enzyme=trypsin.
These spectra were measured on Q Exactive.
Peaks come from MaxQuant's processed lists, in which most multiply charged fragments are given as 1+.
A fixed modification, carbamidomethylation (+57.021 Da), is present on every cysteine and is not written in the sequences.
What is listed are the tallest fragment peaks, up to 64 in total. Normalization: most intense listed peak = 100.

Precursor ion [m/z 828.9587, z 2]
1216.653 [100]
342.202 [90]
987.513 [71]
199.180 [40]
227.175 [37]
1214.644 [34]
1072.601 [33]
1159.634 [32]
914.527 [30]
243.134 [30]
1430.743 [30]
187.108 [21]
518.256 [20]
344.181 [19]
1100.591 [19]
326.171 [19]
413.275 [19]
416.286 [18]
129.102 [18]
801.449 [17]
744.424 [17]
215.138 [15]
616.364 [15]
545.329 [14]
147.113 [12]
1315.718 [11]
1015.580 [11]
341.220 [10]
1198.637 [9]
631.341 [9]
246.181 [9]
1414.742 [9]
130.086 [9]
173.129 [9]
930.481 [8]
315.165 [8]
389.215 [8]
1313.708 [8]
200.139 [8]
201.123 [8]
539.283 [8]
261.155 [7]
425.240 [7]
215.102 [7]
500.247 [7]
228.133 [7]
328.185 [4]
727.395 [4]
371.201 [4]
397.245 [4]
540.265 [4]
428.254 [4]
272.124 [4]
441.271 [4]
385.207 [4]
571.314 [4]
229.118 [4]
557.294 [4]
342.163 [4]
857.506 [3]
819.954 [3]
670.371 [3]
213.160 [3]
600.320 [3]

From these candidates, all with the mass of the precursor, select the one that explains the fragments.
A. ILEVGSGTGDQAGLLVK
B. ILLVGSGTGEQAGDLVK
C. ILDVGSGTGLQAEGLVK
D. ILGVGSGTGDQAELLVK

C, i.e. ILDVGSGTGLQAEGLVK.

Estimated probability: 99%
Fragment annotation:
mz,ion
147.113,y1
246.181,y2
416.286,y4
545.329,y5
616.364,y6
744.424,y7
857.506,y8
914.527,y9
1015.580,y10
1072.601,y11
1159.634,y12
1216.653,y13
1315.718,y14
1430.743,y15
227.175,b2
342.202,b3
441.271,b4
129.102,y1-H2O
130.086,y1-NH3
727.395,y7-NH3
571.314,y12-H2O(2+)
1198.637,y13-H2O
600.320,y13-NH3(2+)
199.180,a2
413.275,a4
819.954,precursor-H2O(2+)
187.108,int. DV-CO
201.123,int. LD-CO
213.160,int. LV
215.102,int. DV
229.118,int. LD
272.124,int. DVG
328.185,int. LDV
385.207,int. LDVG